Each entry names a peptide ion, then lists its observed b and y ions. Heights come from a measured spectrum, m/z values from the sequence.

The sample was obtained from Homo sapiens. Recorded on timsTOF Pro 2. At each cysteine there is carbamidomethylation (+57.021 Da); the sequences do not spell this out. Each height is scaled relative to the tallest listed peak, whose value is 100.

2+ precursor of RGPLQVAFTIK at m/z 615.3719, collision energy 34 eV
260.197 61 y2
361.245 81 y3
424.267 25 b4
508.313 34 y4
552.325 66 b5
579.350 49 y5
651.394 89 b6
678.419 31 y6
722.431 25 b7
806.477 65 y7
869.499 100 b8
919.561 53 y8
970.547 63 b9
1083.631 52 b10

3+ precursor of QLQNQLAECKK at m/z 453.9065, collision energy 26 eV
435.238 33 y3
495.755 28 y8^2
564.281 12 y4
635.318 65 y5
748.402 100 y6

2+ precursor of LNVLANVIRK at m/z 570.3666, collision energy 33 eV
228.134 58 b2
303.214 19 y2
327.203 52 b3
416.298 42 y3
440.287 30 b4
515.366 20 y4
625.367 8 b6
629.409 40 y5
700.446 46 y6
724.435 28 b7
813.531 100 y7
912.599 30 y8
1026.642 12 y9

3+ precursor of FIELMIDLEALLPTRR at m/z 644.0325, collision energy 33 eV
261.160 20 b2
390.202 22 b3
432.268 61 y3
529.320 22 y4
534.830 80 y9^2
592.343 100 y10^2
642.405 72 y5
714.406 74 y12^2
770.948 56 y13^2
826.526 46 y7
835.469 22 y14^2

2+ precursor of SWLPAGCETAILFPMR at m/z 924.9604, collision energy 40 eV
274.119 88 b2
387.203 57 b3
403.212 81 y3
484.255 66 b4
550.281 71 y4
555.293 17 b5
663.365 100 y5
776.449 41 y6
847.486 72 y7
1073.472 21 b10
1077.576 53 y9
1237.607 19 y10
1294.628 86 y11
1299.640 47 b12
1446.709 34 b13
1462.718 66 y13

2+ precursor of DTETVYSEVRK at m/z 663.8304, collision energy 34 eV
346.124 48 b3
402.282 35 y3
447.172 55 b4
531.325 33 y4
546.241 11 b5
618.357 65 y5
781.420 100 y6
880.489 36 y7
981.536 56 y8
1110.579 36 y9

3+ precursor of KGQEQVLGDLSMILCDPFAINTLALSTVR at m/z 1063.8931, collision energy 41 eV
462.267 92 y4
571.283 52 b5
575.351 100 y5
578.304 10 b11^2
643.824 51 b12^2
646.388 23 y6
670.352 25 b6
700.366 82 b13^2
701.906 53 y13^2
759.420 10 y14^2
759.472 13 y7
839.435 11 y15^2
840.457 11 b8
860.520 11 y8
894.437 28 b16^2
955.484 10 b9
974.563 34 y9
1016.498 43 b18^2
1068.568 25 b10
1087.647 22 y10
1108.558 27 b20^2
1155.600 10 b11
1158.684 33 y11
1216.103 12 b22^2
1260.664 49 y23^2
1272.646 35 b23^2
1286.641 62 b12
1305.753 25 y12
1308.164 26 b24^2
1399.725 11 b13
1402.805 46 y13
1512.809 25 b14
1677.863 10 y15